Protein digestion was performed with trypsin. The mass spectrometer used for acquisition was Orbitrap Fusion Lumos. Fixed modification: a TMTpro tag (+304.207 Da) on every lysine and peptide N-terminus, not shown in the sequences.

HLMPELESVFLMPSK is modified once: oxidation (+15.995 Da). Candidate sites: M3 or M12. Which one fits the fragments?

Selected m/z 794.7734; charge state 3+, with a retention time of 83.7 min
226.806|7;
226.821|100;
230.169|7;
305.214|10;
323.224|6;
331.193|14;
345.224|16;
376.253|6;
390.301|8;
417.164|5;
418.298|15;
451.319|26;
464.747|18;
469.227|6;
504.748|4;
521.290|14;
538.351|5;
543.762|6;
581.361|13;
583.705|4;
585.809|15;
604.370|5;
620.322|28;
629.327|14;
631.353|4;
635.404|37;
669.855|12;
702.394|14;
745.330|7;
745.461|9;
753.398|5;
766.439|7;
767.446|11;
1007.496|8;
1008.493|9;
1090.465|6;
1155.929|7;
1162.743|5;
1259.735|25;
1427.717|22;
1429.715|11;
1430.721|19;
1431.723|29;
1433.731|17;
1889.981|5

The modification sits at M3, so the peptide is HLM(ox)PELESVFLMPSK. With the modification on M3 there is a fit to b5++ at 464.747, b7++ at 585.809 and b3+ at 702.394; with it on M12 there is not.

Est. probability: 98%
Peak labels: 305.214 -> cleaved tag, 451.319 -> y1+, 464.747 -> b5++, 469.227 -> internal PELE, 521.290 -> b6++, 538.351 -> y2+, 585.809 -> b7++, 620.322 -> b8-H2O++, 629.327 -> b8++, 635.404 -> y3+, 669.855 -> b9-H2O++, 702.394 -> b3+, 766.439 -> y4+